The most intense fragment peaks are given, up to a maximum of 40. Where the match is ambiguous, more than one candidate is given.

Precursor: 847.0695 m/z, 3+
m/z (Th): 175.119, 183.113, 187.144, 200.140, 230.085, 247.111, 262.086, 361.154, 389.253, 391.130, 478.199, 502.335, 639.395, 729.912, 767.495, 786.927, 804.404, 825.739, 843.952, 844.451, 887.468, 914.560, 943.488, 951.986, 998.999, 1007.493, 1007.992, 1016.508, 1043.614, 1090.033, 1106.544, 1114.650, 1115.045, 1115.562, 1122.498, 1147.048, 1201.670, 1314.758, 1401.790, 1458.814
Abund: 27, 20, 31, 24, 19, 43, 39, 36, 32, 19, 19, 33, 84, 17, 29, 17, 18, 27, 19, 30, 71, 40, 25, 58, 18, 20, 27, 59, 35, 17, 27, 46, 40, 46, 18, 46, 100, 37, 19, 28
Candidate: VM[+15.9949]NM[+15.9949]EESNNGSLSAEFKHLTLR - near certain
Elemental formula: C105H171N31O38S2 | Mass error: +0.9 ppm | Share of listed intensity explained: 87% | Bonds covered: 19 of 21 | Species: Homo sapiens | Neutral mass: 2538.187 Da | Residues the ladder does not order: V1-M2, T20-L21
Assigned peaks: y1 = 175.12; b2-CH4SO = 183.11; b2 = 247.11; internal M[+15.9949]N = 262.09; b3 = 361.15; y3 = 389.25; internal NM[+15.9949]E = 391.13; y4 = 502.34; y5 = 639.40; y13++ = 729.91; y6 = 767.50; y14++ = 786.93; precursor-CH4SO+++ = 825.74; y15++ = 843.95; y15++ iso1 = 844.45; y16++ = 887.47; y7 = 914.56; y17-NH3++ = 943.49; y17++ = 951.99; y18-H2O++ = 1007.49; y18-NH3++ = 1007.99; y18++ = 1016.51; y8 = 1043.61; y19++ = 1090.03; y9 = 1114.65; y20-CH4SO++ = 1115.05; y20-CH4SO++ iso1 = 1115.56; y20++ = 1147.05; y10 = 1201.67; y11 = 1314.76; y12 = 1401.79; y13 = 1458.81

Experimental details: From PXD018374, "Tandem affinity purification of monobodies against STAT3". The sample derives from Homo sapiens. Analysis was carried out on Q Exactive.